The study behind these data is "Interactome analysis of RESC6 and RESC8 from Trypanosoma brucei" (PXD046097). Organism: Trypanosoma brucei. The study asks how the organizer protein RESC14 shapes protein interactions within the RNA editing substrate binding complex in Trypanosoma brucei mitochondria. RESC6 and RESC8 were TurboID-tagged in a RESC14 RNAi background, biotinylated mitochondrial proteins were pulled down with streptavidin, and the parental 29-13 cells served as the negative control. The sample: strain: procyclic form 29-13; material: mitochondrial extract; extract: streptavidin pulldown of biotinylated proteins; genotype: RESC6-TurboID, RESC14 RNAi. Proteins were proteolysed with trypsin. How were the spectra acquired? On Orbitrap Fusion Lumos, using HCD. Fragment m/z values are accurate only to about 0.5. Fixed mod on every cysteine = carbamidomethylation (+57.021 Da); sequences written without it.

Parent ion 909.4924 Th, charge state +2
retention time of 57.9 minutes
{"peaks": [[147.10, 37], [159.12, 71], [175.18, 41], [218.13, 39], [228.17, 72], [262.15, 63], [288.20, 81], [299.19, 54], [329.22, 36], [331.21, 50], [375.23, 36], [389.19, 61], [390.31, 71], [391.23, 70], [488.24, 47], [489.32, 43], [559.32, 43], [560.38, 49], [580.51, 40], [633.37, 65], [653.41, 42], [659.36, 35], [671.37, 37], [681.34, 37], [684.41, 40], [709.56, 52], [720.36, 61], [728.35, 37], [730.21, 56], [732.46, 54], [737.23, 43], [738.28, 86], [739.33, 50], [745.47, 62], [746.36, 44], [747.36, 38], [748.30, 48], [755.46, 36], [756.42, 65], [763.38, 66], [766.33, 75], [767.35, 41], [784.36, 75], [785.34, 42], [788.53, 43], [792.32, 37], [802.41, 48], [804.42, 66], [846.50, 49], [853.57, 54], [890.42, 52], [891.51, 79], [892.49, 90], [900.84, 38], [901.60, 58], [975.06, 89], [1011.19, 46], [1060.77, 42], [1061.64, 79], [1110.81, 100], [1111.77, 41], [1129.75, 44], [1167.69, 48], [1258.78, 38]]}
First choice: SAELCKDILEVTQIAK
Chance of being right: 0.99
Could also be: none in contention
Monoisotopic mass: 1816.9605 Da; Mass error: +5.4 ppm; Share of listed intensity explained: 22%; Cleavages seen: 12 of 15; Protein: Paraflagellar rod component (Tb10.6k15.1510, Q38A81); Residues: 472-487; Taxon: Trypanosoma brucei; Order not shown by the fragments: S1-A2, C5-K6, T12-Q13
Ions assigned: 147.10 is y1, 218.13 is y2, 331.21 is y3, 560.38 is y5, 659.36 is y6, 788.53 is y7, 901.60 is y8, 1129.75 is y10, 709.56 is y12²⁺, 159.12 is b2, 288.20 is b3, 804.42 is b7, 1258.78 is b11, 671.37 is b6-H2O, 900.84 is prec-H2O²⁺